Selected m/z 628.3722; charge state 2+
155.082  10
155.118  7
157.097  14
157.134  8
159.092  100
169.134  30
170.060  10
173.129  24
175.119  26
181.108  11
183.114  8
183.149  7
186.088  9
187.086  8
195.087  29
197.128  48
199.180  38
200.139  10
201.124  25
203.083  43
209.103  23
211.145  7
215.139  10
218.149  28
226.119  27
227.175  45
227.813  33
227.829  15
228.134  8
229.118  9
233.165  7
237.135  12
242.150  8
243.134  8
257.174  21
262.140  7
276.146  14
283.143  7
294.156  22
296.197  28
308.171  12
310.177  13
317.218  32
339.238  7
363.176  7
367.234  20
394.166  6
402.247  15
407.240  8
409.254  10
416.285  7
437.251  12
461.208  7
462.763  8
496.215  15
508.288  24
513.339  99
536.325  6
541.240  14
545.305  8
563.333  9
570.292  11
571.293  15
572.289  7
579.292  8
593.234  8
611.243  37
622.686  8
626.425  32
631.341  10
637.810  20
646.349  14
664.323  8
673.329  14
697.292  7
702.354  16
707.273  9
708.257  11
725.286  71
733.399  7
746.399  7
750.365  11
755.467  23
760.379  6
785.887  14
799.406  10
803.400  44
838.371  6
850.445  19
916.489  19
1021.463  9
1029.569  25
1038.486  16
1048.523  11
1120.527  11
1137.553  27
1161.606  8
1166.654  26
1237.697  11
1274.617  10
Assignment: IILITGAGDGIGR [90%]
Modifications: none
Chemical formula: C55H98N16O17
Mass error: +0.2 ppm
Bonds covered: 6 of 12
Annotation:
  175.119 y1 +R
  402.247 y4 +GIG
  702.354 y8
  803.400 y9 +T
  916.489 y10 +I
  1029.569 y11 +L
  227.175 b2 +II
  199.180 a2
Probable second peptide in the scan: AGIIHAAIGQVGFTAEAVR [z=3] - b3 242.150, y5 545.305, b6 563.333, y6 646.349, y8 850.445

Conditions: Enzymatic digestion was performed using trypsin. Instrument | Orbitrap Exploris 240.